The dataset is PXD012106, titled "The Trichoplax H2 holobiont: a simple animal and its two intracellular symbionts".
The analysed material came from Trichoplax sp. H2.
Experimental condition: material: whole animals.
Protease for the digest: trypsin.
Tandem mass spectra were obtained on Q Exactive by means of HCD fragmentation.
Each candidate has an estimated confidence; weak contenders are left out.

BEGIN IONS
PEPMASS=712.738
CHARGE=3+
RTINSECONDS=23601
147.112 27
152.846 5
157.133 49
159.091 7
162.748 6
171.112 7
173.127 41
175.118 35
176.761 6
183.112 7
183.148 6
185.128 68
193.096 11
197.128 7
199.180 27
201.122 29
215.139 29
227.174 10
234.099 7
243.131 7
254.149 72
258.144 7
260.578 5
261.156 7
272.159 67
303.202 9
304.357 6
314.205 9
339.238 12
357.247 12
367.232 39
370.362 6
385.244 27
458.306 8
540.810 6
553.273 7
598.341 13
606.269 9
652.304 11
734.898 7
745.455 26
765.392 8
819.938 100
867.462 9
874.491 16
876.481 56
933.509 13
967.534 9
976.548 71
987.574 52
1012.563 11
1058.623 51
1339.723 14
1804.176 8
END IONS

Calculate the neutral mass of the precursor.
First m/z − 1.00728, then × 3: 2135.192 Da.

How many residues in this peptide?
21 residues long.

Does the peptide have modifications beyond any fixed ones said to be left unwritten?
None to report.

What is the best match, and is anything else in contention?
IASLIGLESGHAIESSLAVLR
Estimated probability: 99%
Other contenders: none found

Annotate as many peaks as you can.
m/z 819.938: y16++
m/z 254.149: b3-H2O+
m/z 976.548: y19++
m/z 185.128: b2+
m/z 272.159: b3+
m/z 876.481: y17++
m/z 987.574: y9+
m/z 1058.623: y10+
m/z 157.133: a2+
m/z 173.127: int. SL-CO
m/z 367.232: b4-H2O+
m/z 175.118: y1+
m/z 215.139: int. LE-CO
m/z 201.122: int. SL
m/z 199.180: int. LI-CO
m/z 385.244: b4+
m/z 745.455: y7+
m/z 874.491: y8+
m/z 1339.723: y13+
m/z 598.341: y11++
m/z 357.247: a4+
m/z 227.174: int. LI
m/z 867.462: y17-H2O++
m/z 967.534: y19-H2O++
m/z 314.205: int. SLI
m/z 458.306: y4+
m/z 243.131: int. LE
m/z 183.112: int. SL-H2O
m/z 171.112: int. IG
m/z 734.898: y14++

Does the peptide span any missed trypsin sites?
Count: 0.

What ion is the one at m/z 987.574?
m/z: 987.574 | Ion: y9+ | Description: the last 9 residues (IESSLAVLR), charge 1+

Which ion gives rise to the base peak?
It is y16++ at m/z 819.938: the last 16 residues (GLESGHAIESSLAVLR), charge 2+.